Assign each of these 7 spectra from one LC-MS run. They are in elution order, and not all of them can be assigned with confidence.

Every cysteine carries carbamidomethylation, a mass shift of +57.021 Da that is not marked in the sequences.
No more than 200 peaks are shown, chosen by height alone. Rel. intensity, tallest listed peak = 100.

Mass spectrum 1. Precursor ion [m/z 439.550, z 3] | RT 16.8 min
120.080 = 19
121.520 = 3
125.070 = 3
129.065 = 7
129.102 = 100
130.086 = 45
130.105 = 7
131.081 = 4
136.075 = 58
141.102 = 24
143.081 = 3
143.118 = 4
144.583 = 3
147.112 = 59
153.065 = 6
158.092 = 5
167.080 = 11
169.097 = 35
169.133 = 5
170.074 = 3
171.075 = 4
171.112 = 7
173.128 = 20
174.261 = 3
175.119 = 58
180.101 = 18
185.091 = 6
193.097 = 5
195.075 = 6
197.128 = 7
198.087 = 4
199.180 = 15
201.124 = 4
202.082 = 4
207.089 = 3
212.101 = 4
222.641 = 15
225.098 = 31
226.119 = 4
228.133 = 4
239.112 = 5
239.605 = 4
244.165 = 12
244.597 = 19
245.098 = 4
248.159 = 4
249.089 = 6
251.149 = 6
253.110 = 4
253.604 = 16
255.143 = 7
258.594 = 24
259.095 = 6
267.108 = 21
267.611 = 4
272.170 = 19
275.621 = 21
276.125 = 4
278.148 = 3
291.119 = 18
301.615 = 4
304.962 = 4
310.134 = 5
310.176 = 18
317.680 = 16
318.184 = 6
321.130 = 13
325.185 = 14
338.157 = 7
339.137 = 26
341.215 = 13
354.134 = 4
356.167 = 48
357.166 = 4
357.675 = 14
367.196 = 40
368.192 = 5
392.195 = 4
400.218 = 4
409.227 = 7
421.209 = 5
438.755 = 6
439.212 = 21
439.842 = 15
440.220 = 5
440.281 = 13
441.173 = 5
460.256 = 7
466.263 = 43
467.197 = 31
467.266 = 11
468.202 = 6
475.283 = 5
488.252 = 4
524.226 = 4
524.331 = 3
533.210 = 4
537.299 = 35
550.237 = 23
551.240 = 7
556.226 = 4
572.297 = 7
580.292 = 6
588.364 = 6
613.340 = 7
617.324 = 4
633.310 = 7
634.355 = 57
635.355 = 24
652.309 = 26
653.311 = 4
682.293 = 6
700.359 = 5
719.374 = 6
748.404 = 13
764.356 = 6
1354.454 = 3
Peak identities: 129.102 y1-H2O, 130.086 y1-NH3, 130.105 y1-H2O M+1, 136.075 imm(Y), 147.112 y1, 170.074 b3^2, 207.089 b2-H2O, 225.098 b2, 228.133 internal-AVG, 275.621 b5-H2O^2, 276.125 b5-H2O^2 M+1, 310.176 y2, 317.680 y6^2, 318.184 y6^2 M+1, 321.130 b3-H2O, 325.185 internal-PAVG, 339.137 b3, 367.196 y3, 466.263 y4, 467.197 b4, 467.266 y4 M+1, 468.202 b4 M+1, 488.252 internal-PAVGY, 537.299 y5, 550.237 b5-H2O, 551.240 b5-H2O M+1, 617.324 y6-NH3, 634.355 y6, 635.355 y6 M+1, 682.293 b6, 748.404 y7
Ranked matches:
#1 HSNQTNPAVGYK selected as M+1	confident, 99%
Modifications: none

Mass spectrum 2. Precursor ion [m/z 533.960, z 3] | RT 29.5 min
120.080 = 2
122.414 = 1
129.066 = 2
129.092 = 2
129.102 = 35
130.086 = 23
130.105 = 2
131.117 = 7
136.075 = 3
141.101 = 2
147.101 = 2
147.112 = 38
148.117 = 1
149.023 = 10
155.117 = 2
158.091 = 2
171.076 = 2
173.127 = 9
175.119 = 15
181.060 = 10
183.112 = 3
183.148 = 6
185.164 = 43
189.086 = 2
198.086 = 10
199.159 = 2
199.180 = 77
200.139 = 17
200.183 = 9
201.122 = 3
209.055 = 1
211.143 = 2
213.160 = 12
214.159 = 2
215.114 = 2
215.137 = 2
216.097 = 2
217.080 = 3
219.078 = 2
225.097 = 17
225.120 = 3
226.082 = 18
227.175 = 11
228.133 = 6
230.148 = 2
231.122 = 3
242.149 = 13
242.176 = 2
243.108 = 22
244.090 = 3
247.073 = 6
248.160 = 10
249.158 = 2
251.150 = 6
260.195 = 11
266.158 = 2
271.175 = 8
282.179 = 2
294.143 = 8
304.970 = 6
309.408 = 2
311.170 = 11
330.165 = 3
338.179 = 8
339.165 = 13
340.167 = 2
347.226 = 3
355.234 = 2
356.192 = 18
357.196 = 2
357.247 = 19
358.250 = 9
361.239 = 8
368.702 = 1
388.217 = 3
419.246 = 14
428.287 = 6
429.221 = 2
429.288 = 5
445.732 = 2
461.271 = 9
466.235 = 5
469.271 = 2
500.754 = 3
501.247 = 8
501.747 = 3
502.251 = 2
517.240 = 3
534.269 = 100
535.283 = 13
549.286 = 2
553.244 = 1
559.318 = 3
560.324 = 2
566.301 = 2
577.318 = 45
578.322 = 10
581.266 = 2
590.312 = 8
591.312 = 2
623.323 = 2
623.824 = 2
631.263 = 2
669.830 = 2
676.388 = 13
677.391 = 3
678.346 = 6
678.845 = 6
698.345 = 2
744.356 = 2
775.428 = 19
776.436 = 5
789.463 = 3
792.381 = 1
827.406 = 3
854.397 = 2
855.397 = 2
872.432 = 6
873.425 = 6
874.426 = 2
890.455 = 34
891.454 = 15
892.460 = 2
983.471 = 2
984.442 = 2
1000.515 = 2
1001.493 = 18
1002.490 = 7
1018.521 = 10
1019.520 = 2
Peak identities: 129.102 y1-H2O, 130.086 y1-NH3, 130.105 y1-H2O M+1, 147.112 y1, 148.117 y1 M+1, 199.180 a2, 200.183 a2 M+1, 227.175 b2, 260.195 y2, 347.226 y3, 355.234 b3, 356.192 internal-IQN, 357.196 internal-IQN M+1, 388.217 y7^2, 445.732 y8^2, 461.271 y4, 469.271 b4, 500.754 y9-H2O^2, 501.247 y9-NH3^2, 501.747 y9-NH3^2 M+1, 502.251 y9-NH3^2 M+2, 566.301 y10^2, 590.312 y5, 591.312 y5 M+1, 623.323 y11^2, 623.824 y11^2 M+1, 678.346 y12-H2O^2, 678.845 y12-H2O^2 M+1, 775.428 y7, 776.436 y7 M+1, 873.425 y8-NH3, 874.426 y8-NH3 M+1, 890.455 y8, 891.454 y8 M+1, 892.460 y8 M+2, 1001.493 y9-NH3, 1002.490 y9-NH3 M+1, 1018.521 y9, 1019.520 y9 M+1
Ranked matches:
#1 LIQNIQN[Deamidated]GKENSIK	confident, 99%
Modifications: deamidation on N7

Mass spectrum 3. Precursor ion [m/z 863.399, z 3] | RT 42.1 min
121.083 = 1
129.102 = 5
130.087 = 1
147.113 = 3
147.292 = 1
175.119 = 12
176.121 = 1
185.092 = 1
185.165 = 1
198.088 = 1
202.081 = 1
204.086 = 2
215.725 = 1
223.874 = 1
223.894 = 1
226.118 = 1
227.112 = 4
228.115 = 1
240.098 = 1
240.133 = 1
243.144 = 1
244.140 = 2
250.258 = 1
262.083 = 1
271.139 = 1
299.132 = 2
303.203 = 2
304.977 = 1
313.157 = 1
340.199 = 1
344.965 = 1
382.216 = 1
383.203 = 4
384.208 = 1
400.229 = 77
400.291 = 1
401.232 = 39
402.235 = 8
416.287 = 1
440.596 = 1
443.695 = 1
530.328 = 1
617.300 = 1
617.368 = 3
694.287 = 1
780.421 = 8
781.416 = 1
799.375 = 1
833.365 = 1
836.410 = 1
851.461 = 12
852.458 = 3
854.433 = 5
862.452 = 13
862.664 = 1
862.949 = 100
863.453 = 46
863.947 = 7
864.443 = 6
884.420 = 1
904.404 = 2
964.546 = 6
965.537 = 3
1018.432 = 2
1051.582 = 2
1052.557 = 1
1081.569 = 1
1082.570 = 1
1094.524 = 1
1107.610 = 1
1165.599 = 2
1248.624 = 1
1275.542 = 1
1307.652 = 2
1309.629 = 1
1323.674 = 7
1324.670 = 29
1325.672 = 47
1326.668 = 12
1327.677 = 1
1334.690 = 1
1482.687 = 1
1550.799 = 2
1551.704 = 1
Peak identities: 129.102 y1-H2O, 130.087 y1-NH3, 147.113 y1, 198.088 b3-H2O, 299.132 b4-H2O, 303.203 y3, 416.287 y4, 443.695 b10-H2O^2, 530.328 y5, 617.368 y6, 780.421 y7, 833.365 b9, 851.461 y8, 852.458 y8 M+1, 904.404 b10, 964.546 y9, 1018.432 b11, 1051.582 y10, 1275.542 b13
Ranked matches:
#1 GGTTSGKEDANQEM[Oxidation]NSLAYSNLGVK selected as M+1	confident, 98%
Modifications: oxidation on M14

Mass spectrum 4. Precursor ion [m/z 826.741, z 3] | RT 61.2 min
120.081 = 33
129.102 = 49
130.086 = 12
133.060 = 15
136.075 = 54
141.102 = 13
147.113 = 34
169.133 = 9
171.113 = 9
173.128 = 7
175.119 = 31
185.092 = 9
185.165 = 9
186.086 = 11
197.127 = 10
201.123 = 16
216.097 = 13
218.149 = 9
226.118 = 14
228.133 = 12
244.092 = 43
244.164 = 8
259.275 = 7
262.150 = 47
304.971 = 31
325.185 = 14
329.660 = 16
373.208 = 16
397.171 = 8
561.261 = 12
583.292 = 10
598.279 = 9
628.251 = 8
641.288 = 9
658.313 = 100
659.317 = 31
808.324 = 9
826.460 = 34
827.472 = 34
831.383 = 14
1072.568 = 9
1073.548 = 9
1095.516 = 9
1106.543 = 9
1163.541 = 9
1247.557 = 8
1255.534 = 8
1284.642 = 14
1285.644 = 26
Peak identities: 169.133 a2, 175.119 y1, 197.127 b2, 226.118 internal-PAG, 228.133 internal-AGV, 262.150 y2, 325.185 b4, 329.660 y6^2, 397.171 internal-PPSD, 561.261 y5, 641.288 y6-NH3, 658.313 y6, 659.317 y6 M+1, 1072.568 y10, 1284.642 y12, 1285.644 y12 M+1
Ranked matches:
#1 VPAGVQELTHCPDTSLLPPSDSR selected as M+2	fairly confident, 90%
Modifications: only the fixed ones

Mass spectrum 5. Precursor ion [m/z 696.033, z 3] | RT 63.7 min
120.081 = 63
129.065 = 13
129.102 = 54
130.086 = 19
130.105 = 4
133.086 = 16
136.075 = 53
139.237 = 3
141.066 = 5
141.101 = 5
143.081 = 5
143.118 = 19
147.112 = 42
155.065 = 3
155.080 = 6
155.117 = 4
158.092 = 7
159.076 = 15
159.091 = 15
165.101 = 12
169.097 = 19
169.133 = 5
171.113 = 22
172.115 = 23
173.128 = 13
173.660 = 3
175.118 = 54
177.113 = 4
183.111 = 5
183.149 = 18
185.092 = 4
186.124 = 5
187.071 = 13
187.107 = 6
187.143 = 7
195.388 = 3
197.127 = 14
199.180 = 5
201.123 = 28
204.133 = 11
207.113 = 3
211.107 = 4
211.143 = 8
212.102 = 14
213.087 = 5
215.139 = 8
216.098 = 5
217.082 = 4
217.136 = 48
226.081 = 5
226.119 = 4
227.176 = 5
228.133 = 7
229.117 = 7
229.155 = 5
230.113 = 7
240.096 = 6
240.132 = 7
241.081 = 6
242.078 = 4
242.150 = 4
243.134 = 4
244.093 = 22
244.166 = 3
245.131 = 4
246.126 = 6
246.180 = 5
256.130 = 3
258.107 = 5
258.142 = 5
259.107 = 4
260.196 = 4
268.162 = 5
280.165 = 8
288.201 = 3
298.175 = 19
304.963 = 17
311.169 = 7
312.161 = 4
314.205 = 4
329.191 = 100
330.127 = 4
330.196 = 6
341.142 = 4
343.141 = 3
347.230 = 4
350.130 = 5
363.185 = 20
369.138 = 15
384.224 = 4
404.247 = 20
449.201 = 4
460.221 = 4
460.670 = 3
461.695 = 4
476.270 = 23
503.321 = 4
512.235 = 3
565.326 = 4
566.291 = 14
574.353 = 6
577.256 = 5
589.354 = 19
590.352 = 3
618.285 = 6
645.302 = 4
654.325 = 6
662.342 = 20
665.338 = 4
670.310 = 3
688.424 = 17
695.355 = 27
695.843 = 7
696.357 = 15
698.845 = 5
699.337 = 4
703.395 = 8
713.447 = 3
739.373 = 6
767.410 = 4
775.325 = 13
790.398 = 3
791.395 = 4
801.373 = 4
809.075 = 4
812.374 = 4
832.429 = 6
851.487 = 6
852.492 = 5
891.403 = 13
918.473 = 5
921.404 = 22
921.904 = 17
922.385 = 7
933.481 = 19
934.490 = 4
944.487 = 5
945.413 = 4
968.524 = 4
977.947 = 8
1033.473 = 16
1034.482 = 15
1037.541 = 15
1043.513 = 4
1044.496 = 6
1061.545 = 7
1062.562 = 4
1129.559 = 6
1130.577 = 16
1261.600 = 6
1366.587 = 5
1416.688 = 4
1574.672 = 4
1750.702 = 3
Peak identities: 129.102 y1-H2O, 130.086 y1-NH3, 130.105 y1-H2O M+1, 143.118 a2, 147.112 y1, 171.113 b2, 229.155 y2-NH3, 242.150 b3, 246.180 y2, 311.169 b4-H2O, 347.230 y3, 404.247 y4, 460.221 b5, 503.321 y5, 574.353 y6, 703.395 y7, 739.373 b8-H2O, 832.429 y8, 933.481 y9, 934.490 y9 M+1, 1061.545 y10
Ranked matches:
#1 VAASMPLSPAVQTEEAVGTVK selected as M+1	fairly confident, 90%
Modifications: none

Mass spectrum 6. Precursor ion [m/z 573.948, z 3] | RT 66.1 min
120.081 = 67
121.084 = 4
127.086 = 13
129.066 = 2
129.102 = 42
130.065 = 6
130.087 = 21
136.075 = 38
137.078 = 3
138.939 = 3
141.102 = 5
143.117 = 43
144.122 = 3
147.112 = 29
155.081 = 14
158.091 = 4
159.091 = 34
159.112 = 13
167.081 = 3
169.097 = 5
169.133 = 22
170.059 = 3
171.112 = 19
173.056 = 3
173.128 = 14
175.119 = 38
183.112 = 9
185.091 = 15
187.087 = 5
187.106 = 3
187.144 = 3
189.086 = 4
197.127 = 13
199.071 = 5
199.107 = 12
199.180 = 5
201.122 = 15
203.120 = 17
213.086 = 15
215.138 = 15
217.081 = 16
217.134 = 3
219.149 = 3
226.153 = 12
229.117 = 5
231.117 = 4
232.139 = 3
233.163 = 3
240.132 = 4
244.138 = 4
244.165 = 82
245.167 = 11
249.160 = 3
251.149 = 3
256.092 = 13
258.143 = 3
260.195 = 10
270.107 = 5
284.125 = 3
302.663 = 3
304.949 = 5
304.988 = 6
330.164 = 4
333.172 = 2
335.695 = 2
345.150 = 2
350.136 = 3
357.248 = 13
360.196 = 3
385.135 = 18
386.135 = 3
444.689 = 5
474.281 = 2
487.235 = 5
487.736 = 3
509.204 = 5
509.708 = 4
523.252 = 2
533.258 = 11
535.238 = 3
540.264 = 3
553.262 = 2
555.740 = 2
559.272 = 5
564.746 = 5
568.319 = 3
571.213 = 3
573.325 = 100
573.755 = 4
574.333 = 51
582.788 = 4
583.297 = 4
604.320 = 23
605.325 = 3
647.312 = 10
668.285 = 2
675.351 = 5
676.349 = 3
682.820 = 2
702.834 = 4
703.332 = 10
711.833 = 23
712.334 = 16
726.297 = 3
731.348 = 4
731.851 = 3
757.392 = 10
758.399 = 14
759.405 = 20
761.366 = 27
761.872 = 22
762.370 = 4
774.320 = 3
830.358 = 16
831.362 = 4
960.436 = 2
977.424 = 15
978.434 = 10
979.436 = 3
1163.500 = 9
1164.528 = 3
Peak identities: no ion series assigned
Ranked matches: unassigned

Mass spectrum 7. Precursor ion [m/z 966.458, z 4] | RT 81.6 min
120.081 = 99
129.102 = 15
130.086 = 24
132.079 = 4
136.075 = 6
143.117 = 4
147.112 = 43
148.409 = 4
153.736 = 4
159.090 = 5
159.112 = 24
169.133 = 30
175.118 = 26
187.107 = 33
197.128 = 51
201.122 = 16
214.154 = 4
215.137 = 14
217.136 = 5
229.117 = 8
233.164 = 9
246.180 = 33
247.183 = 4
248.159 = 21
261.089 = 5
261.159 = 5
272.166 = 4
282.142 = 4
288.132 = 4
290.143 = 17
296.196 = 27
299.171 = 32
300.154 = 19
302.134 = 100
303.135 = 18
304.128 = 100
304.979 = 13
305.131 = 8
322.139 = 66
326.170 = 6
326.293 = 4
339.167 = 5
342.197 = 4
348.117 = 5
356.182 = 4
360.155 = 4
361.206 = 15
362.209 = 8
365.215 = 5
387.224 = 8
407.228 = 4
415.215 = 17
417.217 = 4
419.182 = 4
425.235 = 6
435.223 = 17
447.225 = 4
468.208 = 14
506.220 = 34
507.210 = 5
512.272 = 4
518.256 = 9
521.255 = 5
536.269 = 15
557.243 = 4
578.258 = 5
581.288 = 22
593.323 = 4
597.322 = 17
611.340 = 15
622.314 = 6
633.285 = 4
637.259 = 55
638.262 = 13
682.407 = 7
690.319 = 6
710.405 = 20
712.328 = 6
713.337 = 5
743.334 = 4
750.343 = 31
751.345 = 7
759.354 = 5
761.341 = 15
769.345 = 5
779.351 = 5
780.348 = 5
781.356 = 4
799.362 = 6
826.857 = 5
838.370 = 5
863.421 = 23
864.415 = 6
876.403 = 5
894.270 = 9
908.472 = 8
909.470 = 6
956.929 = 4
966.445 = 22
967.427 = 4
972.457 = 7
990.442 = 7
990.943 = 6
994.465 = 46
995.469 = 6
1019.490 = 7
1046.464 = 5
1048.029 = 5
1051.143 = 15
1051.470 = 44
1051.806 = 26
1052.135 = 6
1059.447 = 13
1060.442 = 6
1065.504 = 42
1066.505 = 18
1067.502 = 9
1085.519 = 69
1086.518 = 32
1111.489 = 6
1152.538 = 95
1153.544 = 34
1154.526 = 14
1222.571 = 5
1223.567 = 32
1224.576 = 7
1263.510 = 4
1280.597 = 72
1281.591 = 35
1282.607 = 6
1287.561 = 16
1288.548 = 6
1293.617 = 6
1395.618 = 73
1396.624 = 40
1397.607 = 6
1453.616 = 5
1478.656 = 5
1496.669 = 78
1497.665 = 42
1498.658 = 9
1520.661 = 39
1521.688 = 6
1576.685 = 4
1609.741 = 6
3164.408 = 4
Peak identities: 129.102 y1-H2O, 130.086 y1-NH3, 147.112 y1, 159.112 a2, 187.107 b2, 248.159 y2, 282.142 internal-PPS, 296.196 internal-PVV, 300.154 internal-GEL, 302.134 b3, 303.135 b3 M+1, 326.170 internal-DLP, 339.167 internal-PPSG, 387.224 a4, 415.215 b4, 425.235 internal-VDLP, 468.208 internal-PPSGE, 512.272 b5, 521.255 y5, 581.288 internal-PPSGEL, 593.323 b6-H2O, 611.340 b6, 682.407 a7, 710.405 b7, 759.354 y7, 769.345 y15^2, 826.857 y16^2, 876.403 y17^2, 990.442 y19^2, 990.943 y19^2 M+1, 1051.143 y30^3, 1051.470 y30^3 M+1, 1051.806 y30^3 M+2, 1052.135 y30^3 M+3, 1085.519 y11, 1086.518 y11 M+1, 1222.571 y12, 1223.567 y12 M+1, 1224.576 y12 M+2, 1293.617 y13, 1520.661 y15-NH3
Ranked matches:
#1 SVDLPVVPPSGELMSMEIDLVDEDAHPSAAHTASDTK selected as M+2	fairly confident, 90%
Modifications: none

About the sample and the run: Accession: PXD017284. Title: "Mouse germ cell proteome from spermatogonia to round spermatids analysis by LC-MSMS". This one is from Mus musculus. Experimental condition: material: male germ cells; fraction: fraction 2. Digest: trypsin. Spectra were recorded on Q Exactive HF using HCD fragmentation.